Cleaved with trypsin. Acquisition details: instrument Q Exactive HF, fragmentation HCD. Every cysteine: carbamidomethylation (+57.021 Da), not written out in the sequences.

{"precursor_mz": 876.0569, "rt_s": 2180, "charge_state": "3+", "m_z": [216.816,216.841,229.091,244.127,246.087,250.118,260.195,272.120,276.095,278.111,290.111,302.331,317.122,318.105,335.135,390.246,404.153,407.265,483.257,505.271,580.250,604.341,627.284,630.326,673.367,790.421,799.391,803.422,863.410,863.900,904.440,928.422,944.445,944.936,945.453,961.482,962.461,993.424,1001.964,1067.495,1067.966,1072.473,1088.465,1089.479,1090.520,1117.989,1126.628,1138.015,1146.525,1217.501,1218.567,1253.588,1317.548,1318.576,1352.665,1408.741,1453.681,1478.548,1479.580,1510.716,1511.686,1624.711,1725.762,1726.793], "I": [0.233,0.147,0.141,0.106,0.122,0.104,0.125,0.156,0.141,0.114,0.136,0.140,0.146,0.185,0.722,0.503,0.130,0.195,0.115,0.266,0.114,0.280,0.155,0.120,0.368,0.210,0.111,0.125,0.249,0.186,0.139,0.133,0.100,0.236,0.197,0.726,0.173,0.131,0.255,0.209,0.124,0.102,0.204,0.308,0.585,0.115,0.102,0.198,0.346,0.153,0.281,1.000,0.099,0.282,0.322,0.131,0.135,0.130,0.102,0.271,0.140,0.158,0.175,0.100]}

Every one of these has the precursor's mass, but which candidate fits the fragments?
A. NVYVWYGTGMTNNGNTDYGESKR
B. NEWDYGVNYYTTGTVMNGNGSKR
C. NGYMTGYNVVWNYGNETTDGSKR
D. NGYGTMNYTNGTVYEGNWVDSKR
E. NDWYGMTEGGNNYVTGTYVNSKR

D (NGYGTMNYTNGTVYEGNWVDSKR). b and y ions that find a matching peak: 1 for A, 2 for B, 5 for C, 17 for D and 1 for E.

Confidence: secure, 99%
Peak identities: 390.246: y_3+ | 505.271: y_4+ | 604.341: y_5+ | 790.421: y_6+ | 961.482: y_8+ | 1090.520: y_9+ | 1253.588: y_10+ | 1352.665: y_11+ | 1453.681: y_12+ | 1510.716: y_13+ | 863.410: y_15++ | 944.936: y_16++ | 1001.964: y_17++ | 1067.495: y_18++ | 1117.989: y_19++ | 1146.525: y_20++ | 335.135: b_3+ | 944.445: y_8-NH3+ | 1138.015: y_20-NH3++ | 317.122: b_3-H2O+ | 318.105: b_3-NH3+ | 1217.501: b_22-H2O++ | 250.118: int NY-CO | 278.111: int NY